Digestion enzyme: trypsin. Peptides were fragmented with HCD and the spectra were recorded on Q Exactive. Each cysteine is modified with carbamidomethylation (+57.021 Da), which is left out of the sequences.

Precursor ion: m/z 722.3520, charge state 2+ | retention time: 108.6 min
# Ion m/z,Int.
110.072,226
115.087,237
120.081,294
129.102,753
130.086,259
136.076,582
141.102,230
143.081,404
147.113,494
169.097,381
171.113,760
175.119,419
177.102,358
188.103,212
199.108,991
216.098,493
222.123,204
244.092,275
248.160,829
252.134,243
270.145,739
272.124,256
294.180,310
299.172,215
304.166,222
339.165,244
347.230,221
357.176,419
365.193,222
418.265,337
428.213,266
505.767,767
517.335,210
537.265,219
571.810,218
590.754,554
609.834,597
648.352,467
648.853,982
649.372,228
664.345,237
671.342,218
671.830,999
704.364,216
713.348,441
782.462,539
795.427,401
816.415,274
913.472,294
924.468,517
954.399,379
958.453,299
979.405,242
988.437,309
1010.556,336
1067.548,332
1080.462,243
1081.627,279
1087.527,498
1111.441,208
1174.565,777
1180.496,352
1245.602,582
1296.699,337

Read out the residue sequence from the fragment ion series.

With a charge of 2+, the precursor at m/z 722.3520 amounts to 1442.689 Da as a neutral molecule.

For the y series, read from the C-terminus and start from water plus a proton (19.018):
y1 147.113: +128.095 = K
y2 248.160: +101.047 = T
y3 347.230: +99.070 = V
y4 418.265: +71.035 = A
y5 517.335: +99.070 = V
y7 795.427: +278.092 = perhaps D + Y, or F + M, or M + M(+15.99) (order unknown)
y8 924.468: +129.041 = E
y9 1087.527: +163.059 = Y
y10 1174.565: +87.038 = S
y11 1245.602: +71.037 = A
Mass difference, last y ion to MH+: 198.09 = perhaps P + T (order unknown)

b series read N-terminus first; origin at a proton (1.007):
b2 199.108: +198.101 = perhaps P + T (order unknown)
b3 270.145: +71.037 = A
b4 357.176: +87.031 = S

Reading, N- to C-terminus: <gap 198.101>ASYE<gap 278.092>VAVTK (unresolved stretches are given as masses).

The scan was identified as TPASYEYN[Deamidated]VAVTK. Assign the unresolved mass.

198.101 Da is TP, whose residues add up to 198.100.
278.092 Da is YN[Deamidated], whose residues add up to 278.090.
Total: 1442.693 Da calculated, 1442.689 Da from the precursor.

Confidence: 98%
Identified fragments:
147.113,y1
248.160,y2
347.230,y3
418.265,y4
517.335,y5
795.427,y7
924.468,y8
1087.527,y9
1174.565,y10
1245.602,y11
671.830,y12^2
199.108,b2
270.145,b3
357.176,b4
129.102,y1-H2O
130.086,y1-NH3
252.134,b3-H2O
339.165,b4-H2O
1080.462,b10-NH3
171.113,a2
713.348,precursor-H2O^2
141.102,internal-PA-CO
169.097,internal-PA
136.076,Y immonium